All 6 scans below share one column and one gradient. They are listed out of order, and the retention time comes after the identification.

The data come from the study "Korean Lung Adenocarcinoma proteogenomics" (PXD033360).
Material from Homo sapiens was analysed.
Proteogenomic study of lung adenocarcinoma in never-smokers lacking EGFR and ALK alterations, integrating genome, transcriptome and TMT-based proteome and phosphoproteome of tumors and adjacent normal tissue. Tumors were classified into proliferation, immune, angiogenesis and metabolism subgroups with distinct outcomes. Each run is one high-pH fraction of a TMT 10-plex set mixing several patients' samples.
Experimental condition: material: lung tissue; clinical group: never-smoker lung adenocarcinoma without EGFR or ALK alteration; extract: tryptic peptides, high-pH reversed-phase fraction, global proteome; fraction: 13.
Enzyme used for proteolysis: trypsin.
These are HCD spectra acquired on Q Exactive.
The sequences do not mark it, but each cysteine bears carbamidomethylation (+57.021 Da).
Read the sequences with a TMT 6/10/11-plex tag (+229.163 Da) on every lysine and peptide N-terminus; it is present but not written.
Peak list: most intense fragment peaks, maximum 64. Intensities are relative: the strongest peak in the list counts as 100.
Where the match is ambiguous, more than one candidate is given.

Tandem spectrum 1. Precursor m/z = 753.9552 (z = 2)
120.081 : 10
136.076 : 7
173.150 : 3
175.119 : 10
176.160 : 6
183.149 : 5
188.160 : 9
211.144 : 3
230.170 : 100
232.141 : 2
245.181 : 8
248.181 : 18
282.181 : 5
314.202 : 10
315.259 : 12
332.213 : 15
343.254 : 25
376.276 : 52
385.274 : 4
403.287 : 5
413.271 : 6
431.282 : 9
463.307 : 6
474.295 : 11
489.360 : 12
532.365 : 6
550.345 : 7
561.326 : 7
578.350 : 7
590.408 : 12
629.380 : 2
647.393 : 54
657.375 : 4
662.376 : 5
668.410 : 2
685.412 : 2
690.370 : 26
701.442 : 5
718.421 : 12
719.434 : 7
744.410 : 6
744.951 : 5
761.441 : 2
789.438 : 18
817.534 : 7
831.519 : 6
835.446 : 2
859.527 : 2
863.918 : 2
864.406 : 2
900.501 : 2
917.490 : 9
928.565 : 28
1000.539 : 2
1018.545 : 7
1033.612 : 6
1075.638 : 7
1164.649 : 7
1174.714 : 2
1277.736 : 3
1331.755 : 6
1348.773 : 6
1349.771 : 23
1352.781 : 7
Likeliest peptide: LMSEVQTLK
Confidence: confident
Peak annotations:
120.081 : 10 <n/a>
136.076 : 7 <n/a>
173.150 : 3 <n/a>
175.119 : 10 <n/a>
176.160 : 6 <n/a>
183.149 : 5 <n/a>
188.160 : 9 <n/a>
211.144 : 3 <n/a>
230.170 : 100 <cleaved tag>
232.141 : 2 <n/a>
245.181 : 8 <n/a>
248.181 : 18 <n/a>
282.181 : 5 <n/a>
314.202 : 10 <n/a>
315.259 : 12 <a1>
332.213 : 15 <n/a>
343.254 : 25 <b1>
376.276 : 52 <y1>
385.274 : 4 <n/a>
403.287 : 5 <n/a>
413.271 : 6 <n/a>
431.282 : 9 <n/a>
463.307 : 6 <n/a>
474.295 : 11 <b2>
489.360 : 12 <y2>
532.365 : 6 <n/a>
550.345 : 7 <n/a>
561.326 : 7 <b3>
578.350 : 7 <n/a>
590.408 : 12 <y3>
629.380 : 2 <n/a>
647.393 : 54 <n/a>
657.375 : 4 <n/a>
662.376 : 5 <a4>
668.410 : 2 <n/a>
685.412 : 2 <n/a>
690.370 : 26 <b4>
701.442 : 5 <y4-NH3>
718.421 : 12 <n/a>
719.434 : 7 <n/a>
744.410 : 6 <n/a>
744.951 : 5 <precursor-H2O^2>
761.441 : 2 <a5>
789.438 : 18 <b5>
817.534 : 7 <y5>
831.519 : 6 <n/a>
835.446 : 2 <n/a>
859.527 : 2 <n/a>
863.918 : 2 <n/a>
864.406 : 2 <n/a>
900.501 : 2 <n/a>
917.490 : 9 <b6>
928.565 : 28 <y6-H2O>
1000.539 : 2 <b7-H2O>
1018.545 : 7 <b7>
1033.612 : 6 <y7>
1075.638 : 7 <n/a>
1164.649 : 7 <y8>
1174.714 : 2 <n/a>
1277.736 : 3 <n/a>
1331.755 : 6 <n/a>
1348.773 : 6 <n/a>
1349.771 : 23 <n/a>
1352.781 : 7 <n/a>
Eluted at 151.7 min

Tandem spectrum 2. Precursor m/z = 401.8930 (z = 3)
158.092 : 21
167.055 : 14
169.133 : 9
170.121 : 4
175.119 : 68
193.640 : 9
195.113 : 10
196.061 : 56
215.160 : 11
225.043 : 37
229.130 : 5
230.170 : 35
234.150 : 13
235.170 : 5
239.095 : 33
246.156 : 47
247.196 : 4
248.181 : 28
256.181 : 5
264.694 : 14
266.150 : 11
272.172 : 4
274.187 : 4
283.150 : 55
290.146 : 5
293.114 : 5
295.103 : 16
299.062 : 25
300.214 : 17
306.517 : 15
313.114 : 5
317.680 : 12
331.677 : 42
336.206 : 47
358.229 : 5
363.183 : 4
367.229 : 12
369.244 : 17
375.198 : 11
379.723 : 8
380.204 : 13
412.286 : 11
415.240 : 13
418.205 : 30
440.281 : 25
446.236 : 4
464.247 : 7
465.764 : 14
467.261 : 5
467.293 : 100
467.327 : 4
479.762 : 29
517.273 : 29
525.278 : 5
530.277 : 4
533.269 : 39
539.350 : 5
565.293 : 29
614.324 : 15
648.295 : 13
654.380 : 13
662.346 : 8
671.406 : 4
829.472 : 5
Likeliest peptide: RAVDSAEAR
Confidence: confident
Peak annotations:
158.092 : 21 <y1-NH3>
167.055 : 14 <n/a>
169.133 : 9 <n/a>
170.121 : 4 <n/a>
175.119 : 68 <y1>
193.640 : 9 <b1^2>
195.113 : 10 <n/a>
196.061 : 56 <n/a>
215.160 : 11 <n/a>
225.043 : 37 <n/a>
229.130 : 5 <y2-NH3>
230.170 : 35 <cleaved tag>
234.150 : 13 <n/a>
235.170 : 5 <n/a>
239.095 : 33 <n/a>
246.156 : 47 <y2>
247.196 : 4 <n/a>
248.181 : 28 <n/a>
256.181 : 5 <n/a>
264.694 : 14 <n/a>
266.150 : 11 <n/a>
272.172 : 4 <n/a>
274.187 : 4 <n/a>
283.150 : 55 <n/a>
290.146 : 5 <n/a>
293.114 : 5 <n/a>
295.103 : 16 <n/a>
299.062 : 25 <n/a>
300.214 : 17 <n/a>
306.517 : 15 <n/a>
313.114 : 5 <n/a>
317.680 : 12 <n/a>
331.677 : 42 <n/a>
336.206 : 47 <b4^2>
358.229 : 5 <n/a>
363.183 : 4 <n/a>
367.229 : 12 <n/a>
369.244 : 17 <n/a>
375.198 : 11 <y3>
379.723 : 8 <b5^2>
380.204 : 13 <n/a>
412.286 : 11 <n/a>
415.240 : 13 <b6^2>
418.205 : 30 <n/a>
440.281 : 25 <b2-NH3>
446.236 : 4 <y4>
464.247 : 7 <n/a>
465.764 : 14 <n/a>
467.261 : 5 <n/a>
467.293 : 100 <n/a>
467.327 : 4 <n/a>
479.762 : 29 <b7^2>
517.273 : 29 <n/a>
525.278 : 5 <n/a>
530.277 : 4 <n/a>
533.269 : 39 <y5>
539.350 : 5 <b3-NH3>
565.293 : 29 <n/a>
614.324 : 15 <n/a>
648.295 : 13 <y6>
654.380 : 13 <b4-NH3>
662.346 : 8 <n/a>
671.406 : 4 <b4>
829.472 : 5 <b6>
Eluted at 63.1 min

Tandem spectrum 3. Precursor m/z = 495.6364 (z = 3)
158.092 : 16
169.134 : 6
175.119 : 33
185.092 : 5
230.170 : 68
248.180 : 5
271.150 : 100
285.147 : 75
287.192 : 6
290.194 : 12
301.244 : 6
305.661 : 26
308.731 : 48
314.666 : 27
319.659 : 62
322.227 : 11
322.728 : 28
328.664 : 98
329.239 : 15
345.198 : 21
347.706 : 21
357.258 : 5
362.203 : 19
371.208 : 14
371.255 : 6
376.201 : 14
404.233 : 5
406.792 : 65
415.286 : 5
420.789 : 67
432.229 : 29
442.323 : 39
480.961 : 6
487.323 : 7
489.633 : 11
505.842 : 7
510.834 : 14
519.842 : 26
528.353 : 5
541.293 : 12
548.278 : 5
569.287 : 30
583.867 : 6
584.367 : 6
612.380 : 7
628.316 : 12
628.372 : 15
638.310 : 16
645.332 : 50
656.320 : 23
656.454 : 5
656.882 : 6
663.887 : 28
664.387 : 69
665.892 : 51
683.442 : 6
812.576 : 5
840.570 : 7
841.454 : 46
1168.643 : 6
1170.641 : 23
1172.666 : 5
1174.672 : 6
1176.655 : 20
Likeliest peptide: GKPVPTQGSR
Confidence: confident
Peak annotations:
158.092 : 16 <y1-NH3>
169.134 : 6 <n/a>
175.119 : 33 <y1>
185.092 : 5 <n/a>
230.170 : 68 <cleaved tag>
248.180 : 5 <n/a>
271.150 : 100 <n/a>
285.147 : 75 <n/a>
287.192 : 6 <b1>
290.194 : 12 <n/a>
301.244 : 6 <n/a>
305.661 : 26 <n/a>
308.731 : 48 <n/a>
314.666 : 27 <n/a>
319.659 : 62 <n/a>
322.227 : 11 <n/a>
322.728 : 28 <b2^2>
328.664 : 98 <n/a>
329.239 : 15 <n/a>
345.198 : 21 <n/a>
347.706 : 21 <n/a>
357.258 : 5 <n/a>
362.203 : 19 <n/a>
371.208 : 14 <n/a>
371.255 : 6 <b3^2>
376.201 : 14 <n/a>
404.233 : 5 <n/a>
406.792 : 65 <n/a>
415.286 : 5 <n/a>
420.789 : 67 <b4^2>
432.229 : 29 <n/a>
442.323 : 39 <n/a>
480.961 : 6 <n/a>
487.323 : 7 <n/a>
489.633 : 11 <precursor-H2O^3>
505.842 : 7 <n/a>
510.834 : 14 <b6-H2O^2>
519.842 : 26 <b6^2>
528.353 : 5 <n/a>
541.293 : 12 <n/a>
548.278 : 5 <y5>
569.287 : 30 <n/a>
583.867 : 6 <b7^2>
584.367 : 6 <b7^2 iso1>
612.380 : 7 <b8^2>
628.316 : 12 <n/a>
628.372 : 15 <n/a>
638.310 : 16 <n/a>
645.332 : 50 <y6>
656.320 : 23 <n/a>
656.454 : 5 <n/a>
656.882 : 6 <n/a>
663.887 : 28 <n/a>
664.387 : 69 <n/a>
665.892 : 51 <n/a>
683.442 : 6 <n/a>
812.576 : 5 <a4>
840.570 : 7 <b4>
841.454 : 46 <y8>
1168.643 : 6 <n/a>
1170.641 : 23 <n/a>
1172.666 : 5 <n/a>
1174.672 : 6 <n/a>
1176.655 : 20 <n/a>
Eluted at 81.4 min

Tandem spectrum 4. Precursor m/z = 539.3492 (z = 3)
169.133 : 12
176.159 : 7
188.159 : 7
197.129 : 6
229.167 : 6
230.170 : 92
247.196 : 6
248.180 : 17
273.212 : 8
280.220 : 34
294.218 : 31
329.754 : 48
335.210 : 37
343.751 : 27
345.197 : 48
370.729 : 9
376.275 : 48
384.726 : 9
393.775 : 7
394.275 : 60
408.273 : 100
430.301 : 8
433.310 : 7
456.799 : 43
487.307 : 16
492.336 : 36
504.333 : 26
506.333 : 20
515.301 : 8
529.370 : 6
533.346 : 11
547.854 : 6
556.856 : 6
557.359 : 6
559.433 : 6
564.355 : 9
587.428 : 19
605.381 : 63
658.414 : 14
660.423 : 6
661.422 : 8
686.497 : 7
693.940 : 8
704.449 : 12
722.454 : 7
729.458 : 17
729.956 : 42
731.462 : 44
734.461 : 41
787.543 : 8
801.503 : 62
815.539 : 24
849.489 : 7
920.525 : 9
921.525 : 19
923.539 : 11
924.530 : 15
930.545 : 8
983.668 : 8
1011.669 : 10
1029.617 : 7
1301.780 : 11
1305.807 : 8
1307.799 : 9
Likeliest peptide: KVEPVTQK
Confidence: confident
Peak annotations:
169.133 : 12 <int. PV-CO>
176.159 : 7 <n/a>
188.159 : 7 <n/a>
197.129 : 6 <int. PV>
229.167 : 6 <n/a>
230.170 : 92 <cleaved tag>
247.196 : 6 <n/a>
248.180 : 17 <n/a>
273.212 : 8 <n/a>
280.220 : 34 <n/a>
294.218 : 31 <b1^2>
329.754 : 48 <n/a>
335.210 : 37 <n/a>
343.751 : 27 <b2^2>
345.197 : 48 <n/a>
370.729 : 9 <n/a>
376.275 : 48 <y1>
384.726 : 9 <n/a>
393.775 : 7 <n/a>
394.275 : 60 <n/a>
408.273 : 100 <b3^2>
430.301 : 8 <n/a>
433.310 : 7 <n/a>
456.799 : 43 <b4^2>
487.307 : 16 <y2-NH3>
492.336 : 36 <n/a>
504.333 : 26 <y2>
506.333 : 20 <b5^2>
515.301 : 8 <n/a>
529.370 : 6 <n/a>
533.346 : 11 <precursor-H2O^3>
547.854 : 6 <b6-H2O^2>
556.856 : 6 <b6^2>
557.359 : 6 <b6^2 iso1>
559.433 : 6 <a1>
564.355 : 9 <n/a>
587.428 : 19 <b1>
605.381 : 63 <y3>
658.414 : 14 <n/a>
660.423 : 6 <n/a>
661.422 : 8 <n/a>
686.497 : 7 <b2>
693.940 : 8 <n/a>
704.449 : 12 <y4>
722.454 : 7 <n/a>
729.458 : 17 <n/a>
729.956 : 42 <n/a>
731.462 : 44 <n/a>
734.461 : 41 <n/a>
787.543 : 8 <a3>
801.503 : 62 <y5>
815.539 : 24 <b3>
849.489 : 7 <n/a>
920.525 : 9 <n/a>
921.525 : 19 <n/a>
923.539 : 11 <n/a>
924.530 : 15 <n/a>
930.545 : 8 <y6>
983.668 : 8 <a5>
1011.669 : 10 <b5>
1029.617 : 7 <y7>
1301.780 : 11 <n/a>
1305.807 : 8 <n/a>
1307.799 : 9 <n/a>
Eluted at 97.8 min

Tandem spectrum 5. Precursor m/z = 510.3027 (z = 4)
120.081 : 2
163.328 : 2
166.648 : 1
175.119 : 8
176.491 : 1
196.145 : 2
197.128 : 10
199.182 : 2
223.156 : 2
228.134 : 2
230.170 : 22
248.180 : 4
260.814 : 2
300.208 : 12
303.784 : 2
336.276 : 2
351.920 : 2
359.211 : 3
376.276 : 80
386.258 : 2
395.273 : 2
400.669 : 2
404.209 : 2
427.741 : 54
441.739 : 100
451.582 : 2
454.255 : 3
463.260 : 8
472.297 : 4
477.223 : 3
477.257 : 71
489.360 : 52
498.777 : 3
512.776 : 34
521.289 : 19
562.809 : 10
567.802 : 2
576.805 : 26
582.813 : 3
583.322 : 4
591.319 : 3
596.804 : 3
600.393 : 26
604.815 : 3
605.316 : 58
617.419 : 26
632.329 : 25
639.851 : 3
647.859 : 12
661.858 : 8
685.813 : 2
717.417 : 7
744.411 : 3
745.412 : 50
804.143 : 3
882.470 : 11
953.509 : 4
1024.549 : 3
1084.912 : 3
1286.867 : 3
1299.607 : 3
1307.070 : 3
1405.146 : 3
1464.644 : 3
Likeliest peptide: ELCLHAAQGLVQLK
Confidence: confident
Peak annotations:
120.081 : 2 <n/a>
163.328 : 2 <n/a>
166.648 : 1 <n/a>
175.119 : 8 <n/a>
176.491 : 1 <n/a>
196.145 : 2 <n/a>
197.128 : 10 <n/a>
199.182 : 2 <n/a>
223.156 : 2 <n/a>
228.134 : 2 <int. VQ>
230.170 : 22 <cleaved tag>
248.180 : 4 <n/a>
260.814 : 2 <n/a>
300.208 : 12 <n/a>
303.784 : 2 <n/a>
336.276 : 2 <n/a>
351.920 : 2 <n/a>
359.211 : 3 <b1>
376.276 : 80 <y1>
386.258 : 2 <n/a>
395.273 : 2 <n/a>
400.669 : 2 <n/a>
404.209 : 2 <n/a>
427.741 : 54 <n/a>
441.739 : 100 <b5^2>
451.582 : 2 <n/a>
454.255 : 3 <n/a>
463.260 : 8 <n/a>
472.297 : 4 <b2>
477.223 : 3 <n/a>
477.257 : 71 <b6^2>
489.360 : 52 <y2>
498.777 : 3 <n/a>
512.776 : 34 <b7^2>
521.289 : 19 <n/a>
562.809 : 10 <n/a>
567.802 : 2 <b8-H2O^2>
576.805 : 26 <b8^2>
582.813 : 3 <n/a>
583.322 : 4 <n/a>
591.319 : 3 <n/a>
596.804 : 3 <b9-NH3^2>
600.393 : 26 <y3-NH3>
604.815 : 3 <n/a>
605.316 : 58 <b9^2>
617.419 : 26 <y3>
632.329 : 25 <b3>
639.851 : 3 <n/a>
647.859 : 12 <n/a>
661.858 : 8 <b10^2>
685.813 : 2 <n/a>
717.417 : 7 <a4>
744.411 : 3 <n/a>
745.412 : 50 <b4>
804.143 : 3 <n/a>
882.470 : 11 <b5>
953.509 : 4 <b6>
1024.549 : 3 <b7>
1084.912 : 3 <n/a>
1286.867 : 3 <n/a>
1299.607 : 3 <n/a>
1307.070 : 3 <n/a>
1405.146 : 3 <n/a>
1464.644 : 3 <n/a>
Eluted at 150.2 min

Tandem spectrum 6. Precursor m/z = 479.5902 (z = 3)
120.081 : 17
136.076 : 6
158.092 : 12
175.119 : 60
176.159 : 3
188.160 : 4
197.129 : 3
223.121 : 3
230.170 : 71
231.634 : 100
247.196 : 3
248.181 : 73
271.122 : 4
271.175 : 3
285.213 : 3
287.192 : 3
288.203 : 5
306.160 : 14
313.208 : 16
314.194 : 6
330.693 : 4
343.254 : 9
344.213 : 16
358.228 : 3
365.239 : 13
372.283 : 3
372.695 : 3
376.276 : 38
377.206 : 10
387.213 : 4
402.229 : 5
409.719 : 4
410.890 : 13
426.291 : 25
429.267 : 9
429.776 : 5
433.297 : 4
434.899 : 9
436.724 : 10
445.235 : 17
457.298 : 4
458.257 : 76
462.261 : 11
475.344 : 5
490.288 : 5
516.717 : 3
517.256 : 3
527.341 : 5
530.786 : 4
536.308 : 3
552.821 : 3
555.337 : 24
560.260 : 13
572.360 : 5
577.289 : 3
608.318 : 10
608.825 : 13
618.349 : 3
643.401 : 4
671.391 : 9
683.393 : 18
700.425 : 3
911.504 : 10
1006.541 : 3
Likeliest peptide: M[+15.9949]LEQLDMRR
Confidence: confident
Peak annotations:
120.081 : 17 <n/a>
136.076 : 6 <n/a>
158.092 : 12 <y1-NH3>
175.119 : 60 <y1>
176.159 : 3 <n/a>
188.160 : 4 <n/a>
197.129 : 3 <n/a>
223.121 : 3 <y3-NH3^2>
230.170 : 71 <cleaved tag>
231.634 : 100 <y3^2>
247.196 : 3 <n/a>
248.181 : 73 <n/a>
271.122 : 4 <n/a>
271.175 : 3 <n/a>
285.213 : 3 <n/a>
287.192 : 3 <n/a>
288.203 : 5 <n/a>
306.160 : 14 <n/a>
313.208 : 16 <y2-H2O>
314.194 : 6 <y2-NH3>
330.693 : 4 <n/a>
343.254 : 9 <n/a>
344.213 : 16 <n/a>
358.228 : 3 <n/a>
365.239 : 13 <n/a>
372.283 : 3 <n/a>
372.695 : 3 <n/a>
376.276 : 38 <n/a>
377.206 : 10 <b1>
387.213 : 4 <n/a>
402.229 : 5 <n/a>
409.719 : 4 <y6^2>
410.890 : 13 <n/a>
426.291 : 25 <b2-CH4SO>
429.267 : 9 <n/a>
429.776 : 5 <n/a>
433.297 : 4 <n/a>
434.899 : 9 <n/a>
436.724 : 10 <n/a>
445.235 : 17 <y3-NH3>
457.298 : 4 <n/a>
458.257 : 76 <precursor-CH4SO^3>
462.261 : 11 <y3>
475.344 : 5 <n/a>
490.288 : 5 <b2>
516.717 : 3 <n/a>
517.256 : 3 <n/a>
527.341 : 5 <n/a>
530.786 : 4 <y8^2>
536.308 : 3 <n/a>
552.821 : 3 <n/a>
555.337 : 24 <b3-CH4SO>
560.260 : 13 <y4-NH3>
572.360 : 5 <n/a>
577.289 : 3 <y4>
608.318 : 10 <n/a>
608.825 : 13 <n/a>
618.349 : 3 <n/a>
643.401 : 4 <n/a>
671.391 : 9 <n/a>
683.393 : 18 <b4-CH4SO>
700.425 : 3 <n/a>
911.504 : 10 <b6-CH4SO>
1006.541 : 3 <n/a>
Eluted at 109.4 min